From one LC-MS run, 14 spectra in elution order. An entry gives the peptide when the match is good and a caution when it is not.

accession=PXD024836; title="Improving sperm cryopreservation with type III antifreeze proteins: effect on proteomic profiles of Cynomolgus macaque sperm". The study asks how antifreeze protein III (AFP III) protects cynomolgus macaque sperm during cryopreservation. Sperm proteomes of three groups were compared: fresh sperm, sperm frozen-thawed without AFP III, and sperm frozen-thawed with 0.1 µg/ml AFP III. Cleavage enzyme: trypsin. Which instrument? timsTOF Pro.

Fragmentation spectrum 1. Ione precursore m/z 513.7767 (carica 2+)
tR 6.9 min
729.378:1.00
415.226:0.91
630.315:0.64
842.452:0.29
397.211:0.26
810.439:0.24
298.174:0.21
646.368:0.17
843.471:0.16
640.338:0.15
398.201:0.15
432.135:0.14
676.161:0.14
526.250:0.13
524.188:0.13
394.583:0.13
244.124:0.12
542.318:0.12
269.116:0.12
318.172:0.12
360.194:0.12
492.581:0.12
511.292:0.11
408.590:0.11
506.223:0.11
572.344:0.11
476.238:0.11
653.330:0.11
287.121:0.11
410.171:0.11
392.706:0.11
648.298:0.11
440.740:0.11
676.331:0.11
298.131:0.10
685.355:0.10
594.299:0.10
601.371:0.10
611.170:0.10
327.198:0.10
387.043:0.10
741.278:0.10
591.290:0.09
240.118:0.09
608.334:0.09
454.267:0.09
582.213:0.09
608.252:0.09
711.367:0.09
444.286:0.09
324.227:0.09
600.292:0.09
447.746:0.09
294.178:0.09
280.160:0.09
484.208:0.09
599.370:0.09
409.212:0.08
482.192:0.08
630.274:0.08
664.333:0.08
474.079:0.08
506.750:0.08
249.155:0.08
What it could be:
* SPLVSQPGNK - 90%
Modified residues: none; Residues the ladder does not order: S1-L3, S5-Q6, G8-K10
Peak identities:
| m/z | ion |
|---|---|
| 244.124 | y2-NH3 |
| 280.160 | b3-H2O |
| 298.174 | b3 |
| 318.172 | y3 |
| 398.201 | y4-NH3 |
| 415.226 | y4 |
| 630.315 | y6 |
| 711.367 | y7-H2O |
| 729.378 | y7 |

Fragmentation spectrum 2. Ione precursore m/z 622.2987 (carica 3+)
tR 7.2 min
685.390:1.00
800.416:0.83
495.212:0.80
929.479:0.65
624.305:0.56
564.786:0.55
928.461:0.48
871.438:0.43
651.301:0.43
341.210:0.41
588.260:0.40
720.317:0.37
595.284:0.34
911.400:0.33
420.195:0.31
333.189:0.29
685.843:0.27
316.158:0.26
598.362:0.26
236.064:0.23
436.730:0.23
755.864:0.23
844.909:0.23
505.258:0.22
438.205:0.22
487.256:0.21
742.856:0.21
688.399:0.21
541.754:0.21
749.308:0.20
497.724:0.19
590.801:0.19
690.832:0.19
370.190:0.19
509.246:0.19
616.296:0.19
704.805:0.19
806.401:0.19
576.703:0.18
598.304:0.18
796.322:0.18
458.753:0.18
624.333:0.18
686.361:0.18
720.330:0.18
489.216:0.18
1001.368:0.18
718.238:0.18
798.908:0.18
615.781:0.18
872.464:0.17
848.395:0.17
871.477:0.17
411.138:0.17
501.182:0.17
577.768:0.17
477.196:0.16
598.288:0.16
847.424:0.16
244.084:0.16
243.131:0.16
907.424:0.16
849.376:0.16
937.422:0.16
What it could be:
* DHIEVGSQAGADSTRPPK - 90%
Modified residues: none; Residues the ladder does not order: D1-E4, V5-G6, S7-A9, T14-R15, P16-K18
Peak identities:
| m/z | ion |
|---|---|
| 341.210 | y3 |
| 477.196 | b4-H2O |
| 489.216 | b10-NH3(2+) |
| 495.212 | b4 |
| 497.724 | b10(2+) |
| 598.362 | y5 |
| 616.296 | prec-H2O(3+) |
| 651.301 | b6 |
| 685.390 | y6 |
| 685.843 | y14(2+) |
| 720.330 | b7-H2O |
| 800.416 | y7 |
| 849.376 | b8-NH3 |
| 871.438 | y8 |
| 928.461 | y9 |
| 937.422 | b9 |

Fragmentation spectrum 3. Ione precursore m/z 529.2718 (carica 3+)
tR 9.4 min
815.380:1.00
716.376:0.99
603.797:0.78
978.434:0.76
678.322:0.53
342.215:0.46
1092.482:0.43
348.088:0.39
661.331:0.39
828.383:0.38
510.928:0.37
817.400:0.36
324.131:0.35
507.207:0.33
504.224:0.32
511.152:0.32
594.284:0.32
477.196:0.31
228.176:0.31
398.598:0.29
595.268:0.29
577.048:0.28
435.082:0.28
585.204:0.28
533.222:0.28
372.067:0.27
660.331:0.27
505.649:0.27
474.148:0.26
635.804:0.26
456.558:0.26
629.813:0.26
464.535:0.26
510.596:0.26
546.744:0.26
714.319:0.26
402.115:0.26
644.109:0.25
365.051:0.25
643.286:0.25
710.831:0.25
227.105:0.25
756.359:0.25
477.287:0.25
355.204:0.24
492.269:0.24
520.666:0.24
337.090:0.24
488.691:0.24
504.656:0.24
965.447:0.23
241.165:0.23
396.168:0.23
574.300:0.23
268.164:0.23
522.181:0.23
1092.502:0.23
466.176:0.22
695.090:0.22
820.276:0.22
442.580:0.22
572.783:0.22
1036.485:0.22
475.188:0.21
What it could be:
* GPLLLNYHDAHAHK - 99%
Modified residues: none; Residues the ladder does not order: G1-P2, D9-A10, A12-K14
Peak identities:
| m/z | ion |
|---|---|
| 268.164 | b3 |
| 355.204 | y3 |
| 492.269 | y4 |
| 546.744 | y9(2+) |
| 594.284 | y10-H2O(2+) |
| 660.331 | y6-H2O |
| 678.322 | y6 |
| 716.376 | y12(2+) |
| 815.380 | y7 |
| 978.434 | y8 |
| 1092.502 | y9 |

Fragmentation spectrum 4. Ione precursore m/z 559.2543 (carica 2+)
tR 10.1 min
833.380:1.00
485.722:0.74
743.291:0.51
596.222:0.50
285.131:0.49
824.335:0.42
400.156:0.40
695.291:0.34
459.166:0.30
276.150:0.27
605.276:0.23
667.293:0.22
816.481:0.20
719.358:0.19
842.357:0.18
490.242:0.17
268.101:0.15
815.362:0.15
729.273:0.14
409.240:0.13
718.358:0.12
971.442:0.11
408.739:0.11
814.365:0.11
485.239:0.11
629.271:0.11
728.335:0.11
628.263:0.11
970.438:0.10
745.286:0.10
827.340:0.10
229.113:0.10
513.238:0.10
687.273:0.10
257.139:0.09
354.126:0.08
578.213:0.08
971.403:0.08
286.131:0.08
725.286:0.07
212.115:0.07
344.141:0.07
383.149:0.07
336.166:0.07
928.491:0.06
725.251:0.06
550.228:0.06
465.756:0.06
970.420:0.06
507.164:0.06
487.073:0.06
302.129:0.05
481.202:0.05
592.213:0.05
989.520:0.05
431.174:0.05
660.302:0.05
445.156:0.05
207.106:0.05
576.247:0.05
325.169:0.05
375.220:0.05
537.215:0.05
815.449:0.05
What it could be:
* FHDIDDVEK - 99%
Modified residues: none; Residues the ladder does not order: none
Peak identities:
| m/z | ion |
|---|---|
| 257.139 | a2 |
| 276.150 | y2 |
| 285.131 | b2 |
| 344.141 | internal-DID |
| 375.220 | y3 |
| 400.156 | b3 |
| 459.166 | internal-DIDD |
| 481.202 | internal-HDID |
| 485.722 | y8(2+) |
| 490.242 | y4 |
| 513.238 | b4 |
| 605.276 | y5 |
| 628.263 | b5 |
| 718.358 | y6 |
| 725.286 | b6-H2O |
| 743.291 | b6 |
| 814.365 | a7 |
| 815.362 | y7-H2O |
| 824.335 | b7-H2O |
| 833.380 | y7 |
| 842.357 | b7 |
| 970.438 | y8 |
| 971.403 | b8 |
| 971.442 | y8 13C |

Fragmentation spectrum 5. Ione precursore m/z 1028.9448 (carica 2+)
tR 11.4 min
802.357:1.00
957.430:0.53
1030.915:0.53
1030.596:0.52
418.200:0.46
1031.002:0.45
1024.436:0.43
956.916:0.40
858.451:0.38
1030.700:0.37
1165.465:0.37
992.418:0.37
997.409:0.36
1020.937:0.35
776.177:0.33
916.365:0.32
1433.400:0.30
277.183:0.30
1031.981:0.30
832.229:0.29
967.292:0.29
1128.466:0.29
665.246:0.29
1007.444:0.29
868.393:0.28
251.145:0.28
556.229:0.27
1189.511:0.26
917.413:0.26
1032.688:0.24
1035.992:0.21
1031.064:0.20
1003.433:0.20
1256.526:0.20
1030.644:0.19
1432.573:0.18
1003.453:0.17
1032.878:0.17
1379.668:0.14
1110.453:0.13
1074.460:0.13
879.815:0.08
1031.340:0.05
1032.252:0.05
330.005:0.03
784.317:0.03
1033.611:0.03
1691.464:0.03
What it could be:
* HLLC(+57.02)TNEDASNPASEDQR - 90%
Modified residues: carbamidomethylation on C4; Residues the ladder does not order: H1-L2, L3-T5, N6-E7, S10-N11, P12-E15, D16-R18
Peak identities:
| m/z | ion |
|---|---|
| 251.145 | b2 |
| 418.200 | y3 |
| 802.357 | y7 |
| 868.393 | b7 |
| 1003.453 | y9 |
| 1074.460 | y10 |
| 1189.511 | y11 |
| 1432.573 | y13 |

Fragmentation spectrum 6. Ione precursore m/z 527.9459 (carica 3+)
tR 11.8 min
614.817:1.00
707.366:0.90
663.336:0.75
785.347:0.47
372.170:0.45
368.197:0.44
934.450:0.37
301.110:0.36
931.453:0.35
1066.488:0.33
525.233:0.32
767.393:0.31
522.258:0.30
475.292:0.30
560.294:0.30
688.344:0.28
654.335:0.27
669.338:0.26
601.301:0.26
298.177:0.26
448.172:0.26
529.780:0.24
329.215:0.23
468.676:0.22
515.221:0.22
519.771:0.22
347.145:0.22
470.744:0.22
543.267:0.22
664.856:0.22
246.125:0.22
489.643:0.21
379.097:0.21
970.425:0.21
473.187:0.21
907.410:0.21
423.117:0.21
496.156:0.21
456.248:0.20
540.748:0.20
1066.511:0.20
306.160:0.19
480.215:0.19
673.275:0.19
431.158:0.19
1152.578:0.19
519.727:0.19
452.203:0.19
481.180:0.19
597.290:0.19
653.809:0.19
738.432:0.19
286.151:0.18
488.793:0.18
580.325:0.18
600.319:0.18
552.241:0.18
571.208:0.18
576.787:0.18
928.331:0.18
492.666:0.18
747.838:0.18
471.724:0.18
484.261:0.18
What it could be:
* KQPPSISHFGENIK - 90%
Modified residues: none; Residues the ladder does not order: K1-Q2, P4-I6, S7-H8, G10-K14
Peak identities:
| m/z | ion |
|---|---|
| 301.110 | internal-GEN |
| 522.258 | internal-PSISH |
| 543.267 | y5-NH3 |
| 560.294 | y5 |
| 614.817 | y11(2+) |
| 654.335 | y12-H2O(2+) |
| 663.336 | y12(2+) |
| 707.366 | y6 |
| 931.453 | y8 |

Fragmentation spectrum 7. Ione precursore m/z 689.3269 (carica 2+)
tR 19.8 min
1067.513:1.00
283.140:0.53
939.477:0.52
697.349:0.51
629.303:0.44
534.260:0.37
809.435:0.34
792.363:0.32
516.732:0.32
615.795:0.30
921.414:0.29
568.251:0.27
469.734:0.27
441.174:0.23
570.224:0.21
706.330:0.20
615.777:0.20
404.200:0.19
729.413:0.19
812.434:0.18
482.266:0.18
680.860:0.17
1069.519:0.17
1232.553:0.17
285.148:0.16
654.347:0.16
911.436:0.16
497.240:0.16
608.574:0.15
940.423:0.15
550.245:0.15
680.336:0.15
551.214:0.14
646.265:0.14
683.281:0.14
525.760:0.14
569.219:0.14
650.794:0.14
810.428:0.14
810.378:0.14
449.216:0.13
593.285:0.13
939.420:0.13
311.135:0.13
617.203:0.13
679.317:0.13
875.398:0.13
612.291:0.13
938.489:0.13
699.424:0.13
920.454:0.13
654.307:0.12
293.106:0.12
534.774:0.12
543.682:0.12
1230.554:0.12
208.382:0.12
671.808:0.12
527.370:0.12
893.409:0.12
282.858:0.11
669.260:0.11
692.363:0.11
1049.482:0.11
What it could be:
* FYEEIKEYEK - 99%
Modified residues: none; Residues the ladder does not order: I5-K6, Y8-K10
Peak identities:
| m/z | ion |
|---|---|
| 283.140 | a2 |
| 311.135 | b2 |
| 469.734 | y7(2+) |
| 525.760 | y8-NH3(2+) |
| 534.260 | y8(2+) |
| 550.245 | y4-H2O |
| 551.214 | b4-H2O |
| 568.251 | y4 |
| 569.219 | b4 |
| 615.795 | y9(2+) |
| 679.317 | y5-NH3 |
| 680.336 | prec-H2O(2+) |
| 809.435 | y6 |
| 911.436 | a7 |
| 920.454 | y7-H2O |
| 921.414 | b7-H2O |
| 938.489 | y7 |
| 939.420 | b7 |
| 940.423 | b7 13C |
| 1067.513 | y8 |
| 1230.554 | y9 |

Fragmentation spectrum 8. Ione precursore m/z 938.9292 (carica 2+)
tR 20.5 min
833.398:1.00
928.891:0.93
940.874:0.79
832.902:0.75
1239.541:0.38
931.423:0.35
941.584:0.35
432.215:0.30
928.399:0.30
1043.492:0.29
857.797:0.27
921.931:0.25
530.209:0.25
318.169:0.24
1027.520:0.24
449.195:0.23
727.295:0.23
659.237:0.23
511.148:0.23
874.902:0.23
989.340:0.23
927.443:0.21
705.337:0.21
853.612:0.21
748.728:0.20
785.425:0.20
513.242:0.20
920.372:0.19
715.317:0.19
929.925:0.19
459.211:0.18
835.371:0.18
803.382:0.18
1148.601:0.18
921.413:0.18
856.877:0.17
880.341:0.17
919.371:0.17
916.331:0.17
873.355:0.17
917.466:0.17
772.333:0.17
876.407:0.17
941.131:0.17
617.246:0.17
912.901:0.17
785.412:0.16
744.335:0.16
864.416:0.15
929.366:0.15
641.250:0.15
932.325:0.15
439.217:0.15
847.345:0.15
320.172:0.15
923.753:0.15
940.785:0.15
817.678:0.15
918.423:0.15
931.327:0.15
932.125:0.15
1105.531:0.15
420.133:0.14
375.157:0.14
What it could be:
* EREDEIATVEC(+57.02)INNGK - 90%
Modified residues: carbamidomethylation on C11; Residues the ladder does not order: E1-D4, E5-I6, A7-V9, C11-I12, N14-K16
Peak identities:
| m/z | ion |
|---|---|
| 318.169 | y3 |
| 432.215 | y4 |
| 513.242 | b9-H2O(2+) |
| 530.209 | b4 |
| 641.250 | b5-H2O |
| 705.337 | y6 |
| 772.333 | b6 |
| 856.877 | b15-H2O(2+) |
| 929.925 | prec-H2O(2+) |
| 1043.492 | b9 |
| 1105.531 | y10 |

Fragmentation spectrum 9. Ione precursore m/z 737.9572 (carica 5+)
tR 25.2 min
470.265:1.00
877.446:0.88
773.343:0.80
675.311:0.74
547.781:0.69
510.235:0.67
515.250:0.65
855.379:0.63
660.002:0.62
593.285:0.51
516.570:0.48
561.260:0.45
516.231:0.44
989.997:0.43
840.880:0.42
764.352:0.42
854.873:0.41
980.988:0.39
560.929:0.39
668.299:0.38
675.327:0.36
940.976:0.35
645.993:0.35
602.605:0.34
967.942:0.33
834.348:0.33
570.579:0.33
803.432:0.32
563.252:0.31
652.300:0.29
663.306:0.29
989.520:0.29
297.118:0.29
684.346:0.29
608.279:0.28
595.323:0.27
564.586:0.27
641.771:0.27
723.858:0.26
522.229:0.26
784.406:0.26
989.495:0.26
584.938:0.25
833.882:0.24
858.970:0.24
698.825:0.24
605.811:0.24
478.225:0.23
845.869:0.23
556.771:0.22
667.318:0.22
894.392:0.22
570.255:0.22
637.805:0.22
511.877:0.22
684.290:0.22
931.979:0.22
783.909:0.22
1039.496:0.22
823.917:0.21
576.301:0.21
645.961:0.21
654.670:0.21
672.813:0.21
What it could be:
* RSEAAHPTTPHSASDYPQSVSLQSGPGHYAVPTPR - 90%
Modified residues: none; Residues the ladder does not order: R1-A5, P7-H11, S12-D15, Q18-V20, S21-S24, P26-H28, Y29-V31, P32-R35
Peak identities:
| m/z | ion |
|---|---|
| 470.265 | y4 |
| 515.250 | b5 |
| 547.781 | y10(2+) |
| 570.255 | b16(3+) |
| 576.301 | y11(2+) |
| 593.285 | b11(2+) |
| 602.605 | b17(3+) |
| 652.300 | b6 |
| 660.002 | y19(3+) |
| 663.306 | b13-H2O(2+) |
| 675.327 | y13-NH3(2+) |
| 764.352 | b15-H2O(2+) |
| 773.343 | b15(2+) |
| 783.909 | y15(2+) |
| 784.406 | y15(2+) 13C |
| 803.432 | y7 |
| 845.869 | b16-H2O(2+) |
| 854.873 | b16(2+) |
| 855.379 | b16(2+) 13C |
| 894.392 | b17-H2O(2+) |
| 931.979 | y18-H2O(2+) |
| 940.976 | y18(2+) |
| 980.988 | y19-NH3(2+) |
| 989.520 | y19(2+) |

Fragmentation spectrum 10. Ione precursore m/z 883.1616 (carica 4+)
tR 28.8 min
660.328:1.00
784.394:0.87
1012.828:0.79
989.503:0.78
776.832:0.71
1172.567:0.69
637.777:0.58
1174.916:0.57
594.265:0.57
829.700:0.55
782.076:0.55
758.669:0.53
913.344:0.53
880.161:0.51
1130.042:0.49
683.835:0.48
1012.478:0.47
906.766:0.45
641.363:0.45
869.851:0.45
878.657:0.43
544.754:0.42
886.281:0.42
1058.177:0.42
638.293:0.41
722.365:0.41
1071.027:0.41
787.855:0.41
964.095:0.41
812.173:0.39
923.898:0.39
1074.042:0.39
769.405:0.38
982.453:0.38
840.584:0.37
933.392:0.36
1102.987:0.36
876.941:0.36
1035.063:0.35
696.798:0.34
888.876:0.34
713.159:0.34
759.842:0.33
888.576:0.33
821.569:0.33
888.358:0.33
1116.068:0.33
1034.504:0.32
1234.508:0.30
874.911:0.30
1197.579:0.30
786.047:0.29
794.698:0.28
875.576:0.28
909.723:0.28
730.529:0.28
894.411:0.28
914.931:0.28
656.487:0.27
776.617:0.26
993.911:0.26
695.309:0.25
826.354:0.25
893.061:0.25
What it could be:
* SEAAHPTTPHSASDYPQSVSLQSGPGHYAVPTPR - 60%
Peak identities:
| m/z | ion |
|---|---|
| 594.265 | b12(2+) |
| 637.777 | b13(2+) |
| 683.835 | y13(2+) |
| 695.309 | b14(2+) |
| 776.832 | b15(2+) |
| 876.941 | y17(2+) |
| 878.657 | prec-H2O(4+) |
| 923.898 | b18-H2O(2+) |
| 964.095 | b28(3+) |
| 982.453 | b19(2+) |
| 989.503 | y19(2+) |
| 1071.027 | y20(2+) |

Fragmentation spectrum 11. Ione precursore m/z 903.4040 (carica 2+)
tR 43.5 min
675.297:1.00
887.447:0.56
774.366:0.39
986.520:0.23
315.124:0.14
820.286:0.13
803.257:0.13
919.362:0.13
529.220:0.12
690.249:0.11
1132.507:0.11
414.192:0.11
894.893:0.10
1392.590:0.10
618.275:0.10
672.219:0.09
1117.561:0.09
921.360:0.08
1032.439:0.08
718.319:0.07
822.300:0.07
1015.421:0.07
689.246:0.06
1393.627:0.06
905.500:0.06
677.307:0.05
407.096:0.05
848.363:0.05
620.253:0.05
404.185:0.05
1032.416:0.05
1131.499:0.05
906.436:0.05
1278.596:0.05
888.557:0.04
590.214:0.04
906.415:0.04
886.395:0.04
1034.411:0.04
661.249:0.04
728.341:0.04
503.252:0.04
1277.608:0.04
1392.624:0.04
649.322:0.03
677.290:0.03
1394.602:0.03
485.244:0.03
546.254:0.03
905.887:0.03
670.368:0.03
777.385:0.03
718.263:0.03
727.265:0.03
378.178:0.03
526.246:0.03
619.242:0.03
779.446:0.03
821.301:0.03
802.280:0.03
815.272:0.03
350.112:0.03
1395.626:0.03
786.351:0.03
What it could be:
* ANEVDC(+57.02)MVLVGDVNDR - 99%
Modified residues: carbamidomethylation on C6; Residues the ladder does not order: A1-E3, N14-R16
Peak identities:
| m/z | ion |
|---|---|
| 315.124 | b3 |
| 404.185 | y3 |
| 414.192 | b4 |
| 485.244 | y4-H2O |
| 503.252 | y4 |
| 529.220 | b5 |
| 618.275 | y5 |
| 661.249 | a6 |
| 672.219 | b6-NH3 |
| 675.297 | y6 |
| 689.246 | b6 |
| 774.366 | y7 |
| 802.280 | b7-H2O |
| 803.257 | b7-NH3 |
| 820.286 | b7 |
| 887.447 | y8 |
| 894.893 | prec-NH3(2+) |
| 919.362 | b8 |
| 986.520 | y9 |
| 1015.421 | b9-NH3 |
| 1032.439 | b9 |
| 1117.561 | y10 |
| 1131.499 | b10 |
| 1277.608 | y11 |
| 1392.624 | y12 |

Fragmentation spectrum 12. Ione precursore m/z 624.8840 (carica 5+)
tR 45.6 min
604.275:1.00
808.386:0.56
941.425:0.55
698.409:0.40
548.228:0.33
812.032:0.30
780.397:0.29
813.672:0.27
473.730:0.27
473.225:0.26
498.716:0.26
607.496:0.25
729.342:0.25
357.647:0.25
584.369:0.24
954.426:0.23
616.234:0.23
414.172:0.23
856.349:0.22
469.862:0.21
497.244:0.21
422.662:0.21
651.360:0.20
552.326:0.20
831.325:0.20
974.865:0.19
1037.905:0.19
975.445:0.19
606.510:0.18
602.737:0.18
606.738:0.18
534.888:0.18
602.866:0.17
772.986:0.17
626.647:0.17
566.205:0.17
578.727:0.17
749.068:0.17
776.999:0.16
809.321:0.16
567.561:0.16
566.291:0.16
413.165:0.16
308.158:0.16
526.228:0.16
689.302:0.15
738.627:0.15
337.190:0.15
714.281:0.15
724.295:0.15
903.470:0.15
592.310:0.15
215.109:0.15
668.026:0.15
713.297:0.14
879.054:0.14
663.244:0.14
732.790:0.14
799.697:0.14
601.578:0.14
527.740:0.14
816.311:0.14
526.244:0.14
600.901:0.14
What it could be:
* LPEADYHEFLEC(+57.02)AHEAC(+57.02)NVHNLQPVK - 60%
Peak identities:
| m/z | ion |
|---|---|
| 526.244 | b5 |
| 584.369 | y5 |
| 689.302 | b6 |
| 698.409 | y6 |

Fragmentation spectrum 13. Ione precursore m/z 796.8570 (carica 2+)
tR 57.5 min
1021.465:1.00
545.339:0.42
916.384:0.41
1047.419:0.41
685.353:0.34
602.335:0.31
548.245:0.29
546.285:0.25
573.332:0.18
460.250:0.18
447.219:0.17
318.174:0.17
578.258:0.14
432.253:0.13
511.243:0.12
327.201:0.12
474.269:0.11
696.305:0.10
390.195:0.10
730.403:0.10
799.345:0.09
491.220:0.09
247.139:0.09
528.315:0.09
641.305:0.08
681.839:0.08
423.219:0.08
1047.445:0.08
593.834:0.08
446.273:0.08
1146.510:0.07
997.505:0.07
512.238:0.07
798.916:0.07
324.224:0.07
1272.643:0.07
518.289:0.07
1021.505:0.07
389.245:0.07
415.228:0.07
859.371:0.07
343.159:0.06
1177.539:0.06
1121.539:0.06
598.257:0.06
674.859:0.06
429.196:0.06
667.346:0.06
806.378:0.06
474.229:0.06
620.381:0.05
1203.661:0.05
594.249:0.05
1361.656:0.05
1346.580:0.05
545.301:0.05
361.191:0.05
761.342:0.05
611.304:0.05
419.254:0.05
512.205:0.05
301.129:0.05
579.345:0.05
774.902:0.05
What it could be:
* FVEAVMGYC(+57.02)DVFR - 99%
Modified residues: carbamidomethylation on C9; Residues the ladder does not order: F1-V2, E3-A4, C9-R13
Peak identities:
| m/z | ion |
|---|---|
| 247.139 | b2 |
| 447.219 | b4 |
| 518.289 | a5 |
| 546.285 | b5 |
| 696.305 | y5 |
| 859.371 | y6 |
| 916.384 | y7 |
| 1047.445 | y8 |
| 1146.510 | y9 |
| 1346.580 | y11 |
Looks chimeric with: GVLFGVPGAFTPGC(+57.02)SK/2 at m/z 797.40, with b5 474.269, y5 548.245, b6 573.332, y10 1021.465

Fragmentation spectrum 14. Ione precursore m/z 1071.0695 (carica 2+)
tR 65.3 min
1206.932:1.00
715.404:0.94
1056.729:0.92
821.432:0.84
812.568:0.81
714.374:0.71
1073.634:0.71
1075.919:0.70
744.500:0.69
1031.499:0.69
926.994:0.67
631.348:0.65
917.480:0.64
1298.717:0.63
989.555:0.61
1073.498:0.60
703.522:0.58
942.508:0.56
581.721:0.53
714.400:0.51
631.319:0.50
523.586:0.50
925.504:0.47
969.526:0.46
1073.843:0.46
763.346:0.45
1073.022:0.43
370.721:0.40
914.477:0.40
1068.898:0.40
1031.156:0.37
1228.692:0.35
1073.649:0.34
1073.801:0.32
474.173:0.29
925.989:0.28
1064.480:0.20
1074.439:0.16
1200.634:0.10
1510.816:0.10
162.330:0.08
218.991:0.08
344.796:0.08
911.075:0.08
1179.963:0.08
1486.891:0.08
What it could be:
* YKPLEPTLWVAEPIDELK - 90%
Modified residues: none; Residues the ladder does not order: P3-E5, P6-V10, P13-K18
Peak identities:
| m/z | ion |
|---|---|
| 631.348 | b5 |
| 714.374 | b12(2+) |
| 714.400 | y6 |
| 914.477 | y8 |
| 925.504 | y16(2+) |
| 989.555 | y17(2+) |
| 1298.717 | b11 |
| 1510.816 | y13 |